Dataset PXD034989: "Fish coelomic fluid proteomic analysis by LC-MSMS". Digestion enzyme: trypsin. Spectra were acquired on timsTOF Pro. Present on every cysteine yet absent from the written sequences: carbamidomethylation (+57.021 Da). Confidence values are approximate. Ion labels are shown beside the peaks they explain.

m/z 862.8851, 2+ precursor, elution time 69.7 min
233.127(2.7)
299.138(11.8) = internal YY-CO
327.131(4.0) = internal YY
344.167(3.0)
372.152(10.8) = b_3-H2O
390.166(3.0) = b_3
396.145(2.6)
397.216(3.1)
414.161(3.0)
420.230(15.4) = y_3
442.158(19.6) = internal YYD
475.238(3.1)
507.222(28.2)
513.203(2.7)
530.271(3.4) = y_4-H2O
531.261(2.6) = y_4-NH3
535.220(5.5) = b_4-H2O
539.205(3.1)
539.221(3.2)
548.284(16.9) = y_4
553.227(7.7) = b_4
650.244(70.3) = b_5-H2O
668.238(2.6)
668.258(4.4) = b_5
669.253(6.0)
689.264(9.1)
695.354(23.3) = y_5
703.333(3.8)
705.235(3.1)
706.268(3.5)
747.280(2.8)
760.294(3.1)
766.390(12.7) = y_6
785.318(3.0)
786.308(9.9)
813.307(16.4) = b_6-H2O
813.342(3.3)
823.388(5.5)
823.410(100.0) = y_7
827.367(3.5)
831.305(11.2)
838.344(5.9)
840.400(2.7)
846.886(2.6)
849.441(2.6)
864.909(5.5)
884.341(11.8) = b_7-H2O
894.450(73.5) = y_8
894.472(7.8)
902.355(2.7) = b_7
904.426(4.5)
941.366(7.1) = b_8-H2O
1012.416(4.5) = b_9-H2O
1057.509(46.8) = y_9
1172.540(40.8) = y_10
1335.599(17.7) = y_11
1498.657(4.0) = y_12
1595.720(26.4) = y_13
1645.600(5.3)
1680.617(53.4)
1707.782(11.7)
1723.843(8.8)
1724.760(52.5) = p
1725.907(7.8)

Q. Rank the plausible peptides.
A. EPYYDYAGAFQCLK
Confidence: almost certain

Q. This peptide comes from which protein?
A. Serotransferrin-1 (tf1, P80426, Salmo salar), residues 196 to 209 (not unique: other genes encoding it, 9).